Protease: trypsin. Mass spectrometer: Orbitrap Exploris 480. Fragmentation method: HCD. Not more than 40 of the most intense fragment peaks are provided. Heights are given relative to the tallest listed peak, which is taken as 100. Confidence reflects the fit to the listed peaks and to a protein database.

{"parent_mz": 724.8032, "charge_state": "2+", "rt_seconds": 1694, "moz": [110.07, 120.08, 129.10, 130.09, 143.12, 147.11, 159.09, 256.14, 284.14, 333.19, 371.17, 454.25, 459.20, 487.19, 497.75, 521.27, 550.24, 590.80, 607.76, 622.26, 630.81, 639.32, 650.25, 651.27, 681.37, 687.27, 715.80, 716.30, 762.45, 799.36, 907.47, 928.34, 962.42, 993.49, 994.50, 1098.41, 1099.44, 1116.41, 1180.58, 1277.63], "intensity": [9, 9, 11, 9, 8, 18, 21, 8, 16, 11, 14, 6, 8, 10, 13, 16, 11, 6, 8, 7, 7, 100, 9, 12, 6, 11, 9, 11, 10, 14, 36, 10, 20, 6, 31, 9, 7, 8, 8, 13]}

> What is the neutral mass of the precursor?
That works out to 1447.592 Da: (m/z − 1.00728) × 2.

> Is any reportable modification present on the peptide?
No modifications to list.

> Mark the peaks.
147.11 [y1]; 333.19 [y2]; 521.27 [y4]; 799.36 [y6]; 962.42 [y7]; 550.24 [y8²⁺]; 607.76 [y9²⁺]; 651.27 [y10²⁺]; 487.19 [b4]; 650.25 [b5]; 928.34 [b7]; 1116.41 [b9]; 129.10 [y1-H2O]; 130.09 [y1-NH3]; 1098.41 [b9-H2O]; 459.20 [a4]; 622.26 [a5]; 715.80 [precursor-H2O²⁺]; 110.07 [immonium H]; 120.08 [immonium F]; 159.09 [immonium W]; 716.30 [precursor-H2O²⁺ isotope]

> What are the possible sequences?
FSDHYYDTSWK
Probability: 0.99
Other possibilities: none close

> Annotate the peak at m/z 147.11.
The peak at m/z 147.11 is assigned to y1, which represents the last residue (K), charge 1+.